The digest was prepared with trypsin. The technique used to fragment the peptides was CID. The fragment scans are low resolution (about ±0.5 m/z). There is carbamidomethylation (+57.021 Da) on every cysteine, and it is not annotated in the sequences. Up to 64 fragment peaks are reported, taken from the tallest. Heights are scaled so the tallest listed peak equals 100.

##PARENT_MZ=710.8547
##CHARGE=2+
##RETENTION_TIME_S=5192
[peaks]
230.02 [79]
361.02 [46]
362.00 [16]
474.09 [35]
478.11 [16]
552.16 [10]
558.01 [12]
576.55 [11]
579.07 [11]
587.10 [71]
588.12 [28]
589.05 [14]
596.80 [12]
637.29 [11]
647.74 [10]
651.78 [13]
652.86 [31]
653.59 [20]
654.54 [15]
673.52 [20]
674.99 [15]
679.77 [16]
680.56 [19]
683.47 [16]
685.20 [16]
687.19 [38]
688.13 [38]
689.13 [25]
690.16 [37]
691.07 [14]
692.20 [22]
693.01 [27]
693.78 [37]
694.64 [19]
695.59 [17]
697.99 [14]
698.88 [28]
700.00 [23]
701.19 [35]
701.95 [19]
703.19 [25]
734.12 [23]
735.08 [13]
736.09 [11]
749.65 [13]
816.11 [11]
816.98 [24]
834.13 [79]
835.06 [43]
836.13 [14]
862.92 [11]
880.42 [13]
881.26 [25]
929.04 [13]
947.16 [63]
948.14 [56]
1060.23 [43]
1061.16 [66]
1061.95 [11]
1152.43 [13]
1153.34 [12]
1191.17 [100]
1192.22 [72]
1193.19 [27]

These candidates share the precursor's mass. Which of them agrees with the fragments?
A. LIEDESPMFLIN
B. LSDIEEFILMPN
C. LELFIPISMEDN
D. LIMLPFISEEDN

B
The b and y ion matches total 3 for A, 11 for B, 0 for C and 0 for D.

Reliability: 99%
Annotated peaks: b10 at 1191.17, b7 at 834.13, y2 at 230.02, b10 isotope at 1192.22, y5 at 587.10, b8 at 947.16, y3 at 361.02, b9 at 1060.23, b7 isotope at 835.06, b6 at 687.19, y4 at 474.09, y5 isotope at 588.12, y6 at 734.12, y3 isotope at 362.00, y6 isotope at 735.08, b5 at 558.01, b7-H2O at 816.11